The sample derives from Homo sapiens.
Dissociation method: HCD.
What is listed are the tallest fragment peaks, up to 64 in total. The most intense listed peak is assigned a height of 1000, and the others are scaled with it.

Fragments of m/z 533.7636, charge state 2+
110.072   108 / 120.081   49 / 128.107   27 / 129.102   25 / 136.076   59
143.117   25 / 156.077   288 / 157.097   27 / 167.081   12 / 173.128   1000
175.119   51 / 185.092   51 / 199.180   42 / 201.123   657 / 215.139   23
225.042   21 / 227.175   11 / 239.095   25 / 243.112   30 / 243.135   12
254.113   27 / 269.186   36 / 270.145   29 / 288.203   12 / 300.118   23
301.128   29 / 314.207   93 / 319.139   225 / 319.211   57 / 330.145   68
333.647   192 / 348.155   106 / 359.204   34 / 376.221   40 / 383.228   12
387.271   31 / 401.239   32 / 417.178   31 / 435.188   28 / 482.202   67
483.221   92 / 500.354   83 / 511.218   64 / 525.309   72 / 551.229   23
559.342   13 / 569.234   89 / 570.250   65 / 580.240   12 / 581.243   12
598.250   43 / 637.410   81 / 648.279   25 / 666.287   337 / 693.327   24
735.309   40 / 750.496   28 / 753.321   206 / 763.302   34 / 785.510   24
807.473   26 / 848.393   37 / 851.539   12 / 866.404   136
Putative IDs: {"SLLSPSYYH": 0.99}
Elemental formula: C50H71N11O15 | Calculated mass: 1065.5131 Da | Share of listed intensity explained: 77% | Bonds covered: 7 of 8 | From protein: Beta,beta-carotene 15,15'-dioxygenase (BCO1, Q9HAY6) | Position in protein: 229-237 | Precursor neutral mass: 1065.513 Da | Order not fixed by the main ion series: S1-L2
Matched peaks:
110.072   108 (imm H) / 120.081   49 (none) / 128.107   27 (none) / 129.102   25 (none) / 136.076   59 (imm Y)
143.117   25 (none) / 156.077   288 (y1) / 157.097   27 (internal-SP-CO) / 167.081   12 (internal-SP-H2O) / 173.128   1000 (a2)
175.119   51 (none) / 185.092   51 (internal-SP) / 199.180   42 (internal-LL-CO) / 201.123   657 (b2) / 215.139   23 (none)
225.042   21 (none) / 227.175   11 (internal-LL) / 239.095   25 (none) / 243.112   30 (none) / 243.135   12 (none)
254.113   27 (none) / 269.186   36 (none) / 270.145   29 (none) / 288.203   12 (none) / 300.118   23 (none)
301.128   29 (y2-H2O) / 314.207   93 (b3) / 319.139   225 (y2) / 319.211   57 (none) / 330.145   68 (internal-PSY-H2O)
333.647   192 (y5(2+)) / 348.155   106 (internal-PSY) / 359.204   34 (none) / 376.221   40 (none) / 383.228   12 (b4-H2O)
387.271   31 (none) / 401.239   32 (b4) / 417.178   31 (none) / 435.188   28 (internal-SPSY) / 482.202   67 (y3)
483.221   92 (none) / 500.354   83 (none) / 511.218   64 (internal-PSYY) / 525.309   72 (none) / 551.229   23 (y4-H2O)
559.342   13 (none) / 569.234   89 (y4) / 570.250   65 (none) / 580.240   12 (none) / 581.243   12 (none)
598.250   43 (none) / 637.410   81 (none) / 648.279   25 (y5-H2O) / 666.287   337 (y5) / 693.327   24 (none)
735.309   40 (y6-H2O) / 750.496   28 (none) / 753.321   206 (y6) / 763.302   34 (none) / 785.510   24 (none)
807.473   26 (none) / 848.393   37 (y7-H2O) / 851.539   12 (none) / 866.404   136 (y7)